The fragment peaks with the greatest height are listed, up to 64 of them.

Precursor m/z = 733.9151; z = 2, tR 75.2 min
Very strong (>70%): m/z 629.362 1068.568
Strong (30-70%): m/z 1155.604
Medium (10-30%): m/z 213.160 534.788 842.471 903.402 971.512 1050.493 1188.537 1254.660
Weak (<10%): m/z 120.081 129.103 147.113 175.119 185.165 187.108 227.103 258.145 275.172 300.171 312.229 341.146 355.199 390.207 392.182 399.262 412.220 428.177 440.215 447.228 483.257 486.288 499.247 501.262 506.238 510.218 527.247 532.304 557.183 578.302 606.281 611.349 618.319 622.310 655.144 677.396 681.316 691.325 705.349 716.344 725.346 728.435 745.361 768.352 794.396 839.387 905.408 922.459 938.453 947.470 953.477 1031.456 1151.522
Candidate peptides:
1. VLVSPENVPGSIQK, high
Formula: C65H111N17O21 | Precursor mass error: +1.1 ppm | Intensity explained: 65% | Bond coverage: 10 of 13 | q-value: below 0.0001 | Neutral mass: 1465.816 Da | Order not fixed by the main ion series: V1-L2, G10-I12
Assignments: 629.362 is y(6)+; 1068.568 is y(10)+; 1155.604 is y(11)+; 1254.660 is y(12)+; 842.471 is y(8)+; 971.512 is y(9)+; 213.160 is b(2)+; 534.788 is y(10)++; 728.435 is y(7)+; 185.165 is a(2)+; 440.215 is int(PENV); 611.349 is y(6)-H2O+; 483.257 is int(PGSIQ); 341.146 is int(PEN); 428.177 is int(SPEN); 312.229 is b(3)+; 578.302 is y(11)++; 227.103 is int(PE); 399.262 is b(4)+; 129.103 is y(1)-H2O+; 187.108 is int(VS); 258.145 is y(2)-NH3+; 532.304 is y(5)+; 275.172 is y(2)+; 355.199 is int(PGSI); 147.113 is y(1)+

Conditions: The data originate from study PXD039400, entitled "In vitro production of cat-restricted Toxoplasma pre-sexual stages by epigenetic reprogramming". The study covers Homo sapiens and Toxoplasma gondii RH. The sample: strain: RH AP2XII-1 mAID / AP2XI-2 mAID; material: infected human foreskin fibroblast cells; genotype: AP2XII-1 and AP2XI-2 conditional double knockdown (auxin-inducible degron); treatment: indole-3-acetic acid (AP2 depletion); time: 48 h; medium: DMEM with 10% fetal bovine serum. The peptides come from proteins digested with trypsin. The spectra were recorded on Q Exactive HF.